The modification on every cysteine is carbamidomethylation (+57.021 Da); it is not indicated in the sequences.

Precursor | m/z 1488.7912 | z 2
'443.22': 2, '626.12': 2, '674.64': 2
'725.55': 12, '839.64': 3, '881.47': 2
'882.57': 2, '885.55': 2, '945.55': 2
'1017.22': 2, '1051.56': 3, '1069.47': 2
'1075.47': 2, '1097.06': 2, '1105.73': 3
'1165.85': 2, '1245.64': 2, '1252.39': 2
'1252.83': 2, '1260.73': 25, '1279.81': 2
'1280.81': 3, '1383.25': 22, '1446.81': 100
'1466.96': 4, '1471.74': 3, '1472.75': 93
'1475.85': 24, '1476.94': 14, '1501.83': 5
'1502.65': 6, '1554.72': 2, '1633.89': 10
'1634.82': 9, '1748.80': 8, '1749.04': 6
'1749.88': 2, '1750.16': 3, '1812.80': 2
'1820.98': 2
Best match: IVPVEDMPYLADGTPVDIVLNPLGVPSR
Confidence in the match: 0.90
Alternative assignments: -
PTMs: none; Chemical formula: C135H218N32O41S; Theoretical neutral mass: 2975.5678 Da; Bonds covered: 8 of 27; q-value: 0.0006; Order taken from the database: I1-P8, Y9-A11, G13-T14, P15-V16, D17-I18, V19-L20, P22-R28
Fragment assignments:
| m/z | ion |
|---|---|
| 725.55 | y7 |
| 839.64 | y8 |
| 881.47 | b8 |
| 1051.56 | y10 |
| 1279.81 | y12 |
| 1475.85 | y14 |
| 1476.94 | y14 M+1 |
| 1501.83 | b14 |
| 1633.89 | y16 |
| 1634.82 | y16 M+1 |
| 1748.80 | y17 |

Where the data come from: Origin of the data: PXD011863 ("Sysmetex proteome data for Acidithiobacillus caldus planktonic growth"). The sample was sourced from Acidithiobacillus caldus. Part of a biomining project studying planktonic and mineral-attached (biofilm) cells of acidophilic bacteria during chalcopyrite bioleaching, alone or in combinations and inoculation orders. This dataset holds proteomes of planktonic Acidithiobacillus caldus cells. Sample details: material: planktonic cells. Proteolysis was carried out with trypsin. These spectra were measured on LTQ Orbitrap Elite. Expect fragment mass errors of up to 0.5 m/z.